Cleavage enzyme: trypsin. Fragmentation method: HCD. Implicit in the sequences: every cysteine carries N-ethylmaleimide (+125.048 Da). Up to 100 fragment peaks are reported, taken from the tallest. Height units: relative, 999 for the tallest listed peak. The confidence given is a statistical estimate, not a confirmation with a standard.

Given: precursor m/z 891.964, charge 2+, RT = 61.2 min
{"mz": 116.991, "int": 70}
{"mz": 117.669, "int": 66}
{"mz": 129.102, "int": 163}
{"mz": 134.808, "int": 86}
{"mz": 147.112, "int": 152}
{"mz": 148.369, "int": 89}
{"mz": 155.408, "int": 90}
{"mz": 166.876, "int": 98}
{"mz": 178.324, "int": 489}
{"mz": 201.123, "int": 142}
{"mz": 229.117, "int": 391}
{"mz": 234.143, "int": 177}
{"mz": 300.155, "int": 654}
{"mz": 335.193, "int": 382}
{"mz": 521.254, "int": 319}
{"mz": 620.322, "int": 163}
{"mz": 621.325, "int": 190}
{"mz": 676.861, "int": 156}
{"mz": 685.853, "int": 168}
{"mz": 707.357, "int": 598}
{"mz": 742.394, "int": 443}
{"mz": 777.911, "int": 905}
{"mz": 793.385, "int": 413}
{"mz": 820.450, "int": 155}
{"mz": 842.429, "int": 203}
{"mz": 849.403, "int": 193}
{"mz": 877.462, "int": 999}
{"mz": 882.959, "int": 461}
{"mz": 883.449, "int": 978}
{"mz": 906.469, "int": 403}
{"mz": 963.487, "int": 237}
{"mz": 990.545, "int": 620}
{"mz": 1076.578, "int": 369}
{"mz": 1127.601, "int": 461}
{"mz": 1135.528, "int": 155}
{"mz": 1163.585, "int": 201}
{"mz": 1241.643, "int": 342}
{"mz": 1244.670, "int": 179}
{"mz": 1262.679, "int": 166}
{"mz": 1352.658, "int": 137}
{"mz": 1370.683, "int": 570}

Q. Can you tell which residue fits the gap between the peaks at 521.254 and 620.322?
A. A difference of 99.068 is observed; it matches valine (V), residue mass 99.068.

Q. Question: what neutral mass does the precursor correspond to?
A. 1781.913 Da [(m/z − 1.00728) × 2].

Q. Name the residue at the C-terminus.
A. K, lysine.

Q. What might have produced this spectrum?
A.
1. VEAIENHLGISVGETSK (prob. 0.99)

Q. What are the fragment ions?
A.
mz,ion
129.102,y1-H2O
147.112,y1
201.123,a2
229.117,b2
234.143,y2
300.155,b3
335.193,y3
521.254,y5
620.322,y6
621.325,y12^2+
685.853,y13^2+
707.357,y7
742.394,y14^2+
777.911,y15^2+
793.385,b7
820.450,y8
842.429,y16^2+
877.462,y9
882.959,precursor-H2O^2+
883.449,precursor-NH3^2+
906.469,b8
963.487,b9
990.545,y10
1076.578,b10
1127.601,y11
1163.585,b11
1241.643,y12
1244.670,b12-H2O
1262.679,b12
1352.658,y13-H2O
1370.683,y13